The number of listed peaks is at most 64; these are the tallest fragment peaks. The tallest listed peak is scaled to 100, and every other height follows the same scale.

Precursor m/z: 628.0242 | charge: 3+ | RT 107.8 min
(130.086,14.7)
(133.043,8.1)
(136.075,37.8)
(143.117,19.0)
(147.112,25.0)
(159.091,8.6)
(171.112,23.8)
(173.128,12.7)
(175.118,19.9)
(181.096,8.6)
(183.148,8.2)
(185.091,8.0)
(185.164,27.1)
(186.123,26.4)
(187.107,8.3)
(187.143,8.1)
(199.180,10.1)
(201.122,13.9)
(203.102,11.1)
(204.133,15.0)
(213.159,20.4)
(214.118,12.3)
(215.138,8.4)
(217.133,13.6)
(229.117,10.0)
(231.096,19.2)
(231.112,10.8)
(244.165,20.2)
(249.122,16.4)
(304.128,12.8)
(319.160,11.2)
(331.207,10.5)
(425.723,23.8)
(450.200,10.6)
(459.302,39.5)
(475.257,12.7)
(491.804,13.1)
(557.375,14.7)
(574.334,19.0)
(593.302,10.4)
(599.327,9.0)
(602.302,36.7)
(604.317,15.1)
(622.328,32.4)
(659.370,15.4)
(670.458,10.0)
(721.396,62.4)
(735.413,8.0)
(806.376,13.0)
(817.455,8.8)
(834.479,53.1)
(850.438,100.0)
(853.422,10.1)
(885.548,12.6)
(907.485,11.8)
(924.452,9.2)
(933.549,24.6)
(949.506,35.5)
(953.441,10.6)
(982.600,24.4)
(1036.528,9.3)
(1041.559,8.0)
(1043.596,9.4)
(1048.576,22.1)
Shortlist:
1. AREPPALDVVIFDGVRK [99%]
Molecular formula: C85H140N24O24 | Matched intensity: 48% | Bond coverage: 9 of 16 | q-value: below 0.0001 | Protein match: Desmoplakin b (LOC115591463, A0A671W225) | Protein positions: 1437-1453 | Precursor neutral mass: 1881.051 Da
Fragment assignments:
(130.086,14.7) "y1-17"
(133.043,8.1) "?"
(136.075,37.8) "?"
(143.117,19.0) "?"
(147.112,25.0) "y1"
(159.091,8.6) "?"
(171.112,23.8) "?"
(173.128,12.7) "?"
(175.118,19.9) "?"
(181.096,8.6) "?"
(183.148,8.2) "?"
(185.091,8.0) "?"
(185.164,27.1) "int(VI-28)"
(186.123,26.4) "?"
(187.107,8.3) "?"
(187.143,8.1) "?"
(199.180,10.1) "?"
(201.122,13.9) "int(LD-28)"
(203.102,11.1) "?"
(204.133,15.0) "?"
(213.159,20.4) "int(VI)"
(214.118,12.3) "?"
(215.138,8.4) "?"
(217.133,13.6) "?"
(229.117,10.0) "int(LD)"
(231.096,19.2) "?"
(231.112,10.8) "?"
(244.165,20.2) "?"
(249.122,16.4) "?"
(304.128,12.8) "?"
(319.160,11.2) "?"
(331.207,10.5) "?"
(425.723,23.8) "b8^2"
(450.200,10.6) "?"
(459.302,39.5) "y4"
(475.257,12.7) "b9^2"
(491.804,13.1) "?"
(557.375,14.7) "?"
(574.334,19.0) "y5"
(593.302,10.4) "?"
(599.327,9.0) "?"
(602.302,36.7) "?"
(604.317,15.1) "b6-18"
(622.328,32.4) "b6"
(659.370,15.4) "?"
(670.458,10.0) "?"
(721.396,62.4) "y6"
(735.413,8.0) "b7"
(806.376,13.0) "?"
(817.455,8.8) "y7-17"
(834.479,53.1) "y7"
(850.438,100.0) "b8"
(853.422,10.1) "?"
(885.548,12.6) "?"
(907.485,11.8) "?"
(924.452,9.2) "?"
(933.549,24.6) "y8"
(949.506,35.5) "b9"
(953.441,10.6) "?"
(982.600,24.4) "?"
(1036.528,9.3) "?"
(1041.559,8.0) "?"
(1043.596,9.4) "?"
(1048.576,22.1) "b10"

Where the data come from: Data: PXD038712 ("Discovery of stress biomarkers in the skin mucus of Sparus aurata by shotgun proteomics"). Taxon: Sparus aurata. Conditions of this sample: material: skin mucus; treatment: hypoxia. The proteins had been digested by trypsin. Data were collected on Q Exactive.